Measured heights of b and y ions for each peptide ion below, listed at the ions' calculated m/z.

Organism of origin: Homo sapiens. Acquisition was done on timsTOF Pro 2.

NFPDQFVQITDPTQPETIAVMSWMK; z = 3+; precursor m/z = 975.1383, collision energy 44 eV
* 262.119 0.57 = b2
* 551.265 0.26 = y4
* 598.296 0.19 = y10^2
* 602.257 0.48 = b5
* 646.823 1.00 = y11^2
* 682.305 0.44 = y5
* 710.852 0.64 = y12^2
* 749.325 0.23 = b6
* 781.374 0.61 = y6
* 809.902 0.66 = y14^2
* 848.394 0.25 = b7
* 852.411 0.31 = y7
* 917.939 0.63 = y16^2
* 965.495 0.18 = y8
* 974.481 0.05 = y17^2
* 976.452 0.32 = b8
* 1038.511 0.24 = y18^2
* 1066.542 0.27 = y9
* 1089.536 0.39 = b9
* 1190.584 0.23 = b10
* 1225.608 0.33 = y21^2
* 1283.122 0.11 = y22^2
* 1292.638 0.52 = y11
* 1305.611 0.27 = b11
* 1521.744 0.19 = y13

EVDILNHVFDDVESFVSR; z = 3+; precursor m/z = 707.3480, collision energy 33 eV
* 254.648 0.69 = y4^2
* 361.219 0.81 = y3
* 411.211 0.76 = b7^2
* 412.219 0.08 = y7^2
* 457.229 0.72 = b4
* 595.320 0.93 = y5
* 649.307 0.71 = b11^2
* 650.314 0.90 = y11^2
* 724.362 0.51 = y6
* 775.865 0.80 = y13^2
* 806.878 0.82 = b14^2
* 823.431 0.55 = y7
* 832.407 0.70 = y14^2
* 888.949 0.98 = y15^2
* 938.458 0.44 = y8
* 946.463 1.00 = y16^2
* 1053.485 0.39 = y9
* 1297.606 0.40 = b11
* 1396.674 0.07 = b12

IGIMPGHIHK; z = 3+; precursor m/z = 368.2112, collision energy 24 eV
* 284.172 0.43 = y2
* 284.197 0.19 = b3
* 344.698 0.16 = y6^2
* 397.256 0.26 = y3
* 410.218 0.49 = y7^2
* 410.231 0.17 = b8^2
* 495.271 0.23 = y9^2
* 534.315 0.20 = y4
* 591.336 0.35 = y5
* 688.389 1.00 = y6
* 706.370 0.09 = b7
* 819.429 0.33 = y7
* 819.455 0.36 = b8

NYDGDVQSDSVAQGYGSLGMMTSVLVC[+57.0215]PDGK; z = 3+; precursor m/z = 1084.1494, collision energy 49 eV
* 278.114 0.64 = b2
* 393.140 0.33 = b3
* 416.214 1.00 = y4
* 565.189 0.53 = b5
* 576.245 0.49 = y5
* 664.257 0.34 = b6
* 675.313 0.61 = y6
* 788.397 0.32 = y7
* 792.316 0.90 = b7
* 879.348 0.63 = b8
* 887.466 0.27 = y8
* 936.439 0.57 = y18^2
* 974.498 0.40 = y9
* 994.375 0.82 = b9
* 1035.986 0.47 = y20^2
* 1075.545 0.27 = y10
* 1081.407 0.67 = b10
* 1180.475 0.13 = b11
* 1206.586 0.29 = y11
* 1230.066 0.28 = y24^2
* 1251.512 0.24 = b12
* 1337.626 0.15 = y12
* 1379.571 0.33 = b13
* 1394.648 0.21 = y13
* 1436.592 0.24 = b14

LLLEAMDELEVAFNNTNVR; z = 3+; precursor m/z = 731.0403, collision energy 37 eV
* 340.259 0.25 = b3
* 388.230 0.36 = y3
* 432.720 0.23 = y7^2
* 469.302 0.27 = b4
* 489.278 0.30 = y4
* 540.339 0.37 = b5
* 582.294 0.25 = y10^2
* 603.321 0.21 = y5
* 671.380 0.21 = b6
* 703.357 0.38 = y12^2
* 717.364 0.27 = y6
* 786.407 0.30 = b7
* 864.432 0.61 = y7
* 915.449 0.18 = b8
* 935.469 1.00 = y8
* 1028.533 0.32 = b9
* 1034.538 0.25 = y9
* 1157.576 0.16 = b10
* 1163.580 0.22 = y10
* 1256.644 0.18 = b11
* 1276.664 0.32 = y11

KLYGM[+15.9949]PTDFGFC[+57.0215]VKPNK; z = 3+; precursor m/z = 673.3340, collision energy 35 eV
* 261.156 0.48 = y2
* 305.157 0.46 = b5^2
* 358.208 0.38 = y3
* 373.205 0.58 = y6^2
* 405.250 0.37 = b3
* 446.739 0.49 = y7^2
* 461.721 0.44 = b8^2
* 462.271 0.30 = b4
* 475.250 0.34 = y8^2
* 486.303 0.34 = y4
* 535.255 0.28 = b9^2
* 548.784 0.54 = y9^2
* 563.766 0.26 = b10^2
* 585.372 0.06 = y5
* 609.307 0.54 = b5
* 637.300 0.37 = b11^2
* 705.348 0.41 = y12^2
* 706.359 0.36 = b6
* 745.403 1.00 = y6
* 807.376 0.25 = y14^2
* 807.407 0.42 = b7
* 830.897 0.26 = b14^2
* 879.423 0.26 = b15^2
* 888.908 0.44 = y15^2
* 892.471 0.50 = y7
* 922.434 0.33 = b8
* 945.450 0.52 = y16^2
* 949.492 0.39 = y8
* 1069.502 0.23 = b9
* 1096.561 0.10 = y9
* 1126.524 0.23 = b10
* 1211.588 0.19 = y10
* 1409.688 0.25 = y12
* 1433.623 0.04 = b12
* 1532.691 0.21 = b13

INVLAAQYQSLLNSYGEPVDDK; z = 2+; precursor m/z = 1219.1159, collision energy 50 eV
* 327.203 0.70 = b3
* 377.167 0.72 = y3
* 511.324 0.63 = b5
* 573.288 0.86 = y5
* 582.361 0.53 = b6
* 702.330 1.00 = y6
* 710.420 0.62 = b7
* 759.352 0.66 = y7
* 873.483 0.39 = b8
* 922.415 0.44 = y8
* 1001.541 0.60 = b9
* 1009.447 0.07 = y9
* 1088.573 0.51 = b10
* 1123.490 0.17 = y10
* 1201.658 0.48 = b11
* 1236.574 0.28 = y11
* 1314.742 0.41 = b12
* 1436.690 0.64 = y13
* 1515.817 0.28 = b14
* 1564.749 0.47 = y14

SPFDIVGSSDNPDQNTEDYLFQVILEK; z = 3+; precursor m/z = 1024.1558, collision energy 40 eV
* 276.155 0.46 = y2
* 389.239 0.82 = y3
* 447.187 0.74 = b4
* 502.324 0.80 = y4
* 560.271 0.34 = b5
* 601.392 0.48 = y5
* 659.340 1.00 = b6
* 698.872 0.51 = y11^2
* 716.361 0.47 = b7
* 729.451 0.57 = y6
* 749.395 0.35 = y12^2
* 803.393 0.36 = b8
* 806.417 0.30 = y13^2
* 870.446 0.34 = y14^2
* 876.519 0.74 = y7
* 890.425 0.23 = b9
* 976.486 0.32 = y16^2
* 989.603 0.32 = y8
* 1005.452 0.29 = b10
* 1119.495 0.33 = b11
* 1134.537 0.59 = y19^2
* 1152.666 0.35 = y9
* 1206.564 0.23 = y21^2
* 1256.098 0.17 = y22^2
* 1267.693 0.35 = y10
* 1312.640 0.16 = y23^2
* 1331.575 0.33 = b13
* 1396.736 0.10 = y11
* 1497.784 0.22 = y12
* 1674.724 0.04 = b16

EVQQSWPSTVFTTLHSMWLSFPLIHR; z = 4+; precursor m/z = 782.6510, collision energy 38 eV
* 312.178 0.16 = y2
* 318.203 0.47 = y5^2
* 357.177 0.23 = b3
* 391.737 0.26 = y6^2
* 425.262 0.19 = y3
* 485.235 0.16 = b4
* 538.346 0.23 = y4
* 572.267 0.31 = b5
* 635.399 1.00 = y5
* 758.347 0.25 = b6
* 762.401 0.29 = y12^2
* 782.467 0.13 = y6
* 818.943 0.07 = y13^2
* 855.400 0.13 = b7
* 869.466 0.24 = y14^2
* 869.499 0.58 = y7
* 919.990 0.18 = y15^2
* 942.432 0.16 = b8
* 980.467 0.16 = b17^2
* 982.583 0.20 = y8
* 993.525 0.21 = y16^2
* 1043.059 0.25 = y17^2
* 1043.479 0.10 = b9
* 1093.583 0.24 = y18^2
* 1130.049 0.18 = b19^2
* 1137.099 0.20 = y19^2
* 1168.663 0.08 = y9
* 1185.625 0.19 = y20^2
* 1278.665 0.15 = y21^2
* 1295.625 0.10 = b22^2
* 1299.703 0.09 = y10
* 1322.181 0.14 = y22^2
* 1386.735 0.10 = y11
* 1636.878 0.07 = y13